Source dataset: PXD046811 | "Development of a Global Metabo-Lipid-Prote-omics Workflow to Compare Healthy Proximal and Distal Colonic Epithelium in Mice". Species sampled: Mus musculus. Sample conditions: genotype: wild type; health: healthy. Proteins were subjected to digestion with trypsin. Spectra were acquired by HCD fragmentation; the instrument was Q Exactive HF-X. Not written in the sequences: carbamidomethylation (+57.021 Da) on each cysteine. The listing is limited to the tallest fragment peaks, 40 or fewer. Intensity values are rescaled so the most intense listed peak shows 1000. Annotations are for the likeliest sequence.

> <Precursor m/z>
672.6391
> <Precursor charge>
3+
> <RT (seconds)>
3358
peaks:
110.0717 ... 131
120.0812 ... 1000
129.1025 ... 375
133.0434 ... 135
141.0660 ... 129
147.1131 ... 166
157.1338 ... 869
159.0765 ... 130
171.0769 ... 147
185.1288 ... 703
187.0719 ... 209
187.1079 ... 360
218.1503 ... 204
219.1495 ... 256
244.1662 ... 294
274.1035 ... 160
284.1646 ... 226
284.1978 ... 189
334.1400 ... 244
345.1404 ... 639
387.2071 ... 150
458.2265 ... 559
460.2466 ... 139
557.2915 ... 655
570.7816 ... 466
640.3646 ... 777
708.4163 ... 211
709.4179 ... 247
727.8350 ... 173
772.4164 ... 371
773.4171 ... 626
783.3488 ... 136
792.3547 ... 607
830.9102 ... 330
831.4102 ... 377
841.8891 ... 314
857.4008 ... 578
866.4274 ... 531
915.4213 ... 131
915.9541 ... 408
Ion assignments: 147.11 [y1] | 218.15 [y2] | 727.84 [y12(2+)] | 792.35 [y13(2+)] | 841.89 [y14(2+)] | 915.42 [y15(2+)] | 187.07 [b2] | 334.14 [b3] | 129.10 [y1-H2O] | 783.35 [y13-H2O(2+)] | 159.08 [a2] | 120.08 [imm(F)] | 133.04 [imm(C(cam))]
ID: ADFVEDQEVCKNYAEAK - probable, 90%
Modifications: only the fixed ones
Formula: C86H130N22O32S
Calculated mass: 2014.8942 Da
Precursor mass error: +0.6 ppm
Bonds covered: 6 of 16
Taxon: Mus musculus
Residues the ladder does not order: A1-D2, D6-E15